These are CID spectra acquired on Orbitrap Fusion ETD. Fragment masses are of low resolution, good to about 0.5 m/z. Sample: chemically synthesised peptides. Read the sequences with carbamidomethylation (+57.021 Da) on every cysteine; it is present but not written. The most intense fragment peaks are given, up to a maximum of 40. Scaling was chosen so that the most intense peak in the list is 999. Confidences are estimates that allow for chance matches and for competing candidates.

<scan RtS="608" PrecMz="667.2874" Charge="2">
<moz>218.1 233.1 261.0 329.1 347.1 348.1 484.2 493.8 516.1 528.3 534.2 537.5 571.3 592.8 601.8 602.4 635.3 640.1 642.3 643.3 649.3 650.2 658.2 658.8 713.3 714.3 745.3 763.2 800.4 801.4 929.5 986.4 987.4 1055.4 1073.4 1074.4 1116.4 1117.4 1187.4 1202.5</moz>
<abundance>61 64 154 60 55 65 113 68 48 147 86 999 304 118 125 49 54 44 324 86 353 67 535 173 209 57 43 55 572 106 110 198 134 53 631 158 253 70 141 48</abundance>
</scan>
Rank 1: MESGESAASHEAK
Chance of being right: 0.99
Alternatives: none found
Mods: none
Chemical formula: C52H84N16O23S
Calculated mass: 1332.5616 Da
Explained intensity: 89%
Bond coverage: 12 of 12
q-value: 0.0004
Peaks accounted for: 218.1 [y2]; 233.1 [a2]; 261.0 [b2]; 329.1 [y3-H2O]; 347.1 [y3]; 348.1 [b3]; 484.2 [y4]; 493.8 [y10++]; 516.1 [b5-H2O]; 528.3 [y11-H2O++]; 534.2 [b5]; 537.5 [y11++]; 571.3 [y5]; 592.8 [y12-H2O++]; 601.8 [y12++]; 642.3 [y6]; 643.3 [y6 13C]; 658.2 [p-H2O++]; 713.3 [y7]; 714.3 [y7 13C]; 745.3 [b8-H2O]; 763.2 [b8]; 800.4 [y8]; 801.4 [y8 13C]; 929.5 [y9]; 986.4 [y10]; 987.4 [b10]; 1055.4 [y11-H2O]; 1073.4 [y11]; 1074.4 [y11 13C]; 1116.4 [b11]; 1117.4 [b11 13C]; 1187.4 [b12]; 1202.5 [y12]